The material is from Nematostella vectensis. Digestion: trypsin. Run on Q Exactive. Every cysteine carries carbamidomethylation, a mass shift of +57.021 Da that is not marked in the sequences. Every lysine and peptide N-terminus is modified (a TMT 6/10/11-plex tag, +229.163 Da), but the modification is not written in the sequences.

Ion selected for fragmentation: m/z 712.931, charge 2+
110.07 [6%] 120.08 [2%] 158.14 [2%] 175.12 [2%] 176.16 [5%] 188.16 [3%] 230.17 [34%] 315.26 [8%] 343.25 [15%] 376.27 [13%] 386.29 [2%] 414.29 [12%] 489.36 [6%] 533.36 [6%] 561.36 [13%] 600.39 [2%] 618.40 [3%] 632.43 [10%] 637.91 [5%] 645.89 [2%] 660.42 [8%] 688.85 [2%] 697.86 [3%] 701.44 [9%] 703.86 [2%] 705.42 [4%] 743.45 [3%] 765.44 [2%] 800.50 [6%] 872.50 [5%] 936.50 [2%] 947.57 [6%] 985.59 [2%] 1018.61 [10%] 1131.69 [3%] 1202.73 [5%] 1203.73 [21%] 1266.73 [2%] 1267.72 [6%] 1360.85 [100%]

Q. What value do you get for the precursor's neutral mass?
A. (m/z − 1.00728) × 2 = 1423.847 Da.

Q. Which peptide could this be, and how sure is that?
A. LAFVM[+15.9949]ELK 99%

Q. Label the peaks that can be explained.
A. 120.08 (Imm-F) | 230.17 (tag ion) | 315.26 (a1) | 343.25 (b1) | 376.27 (y1) | 386.29 (a2) | 414.29 (b2) | 489.36 (y2) | 533.36 (a3) | 561.36 (b3) | 600.39 (y3-18) | 618.40 (y3) | 632.43 (a4) | 660.42 (b4) | 701.44 (y4-64) | 765.44 (y4) | 800.50 (y5-64) | 872.50 (b6-64) | 936.50 (b6) | 947.57 (y6-64) | 985.59 (b7-64) | 1018.61 (y7-64)

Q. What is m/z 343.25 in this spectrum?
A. The peak at m/z 343.25 is b1: the first residue (L), charge 1+.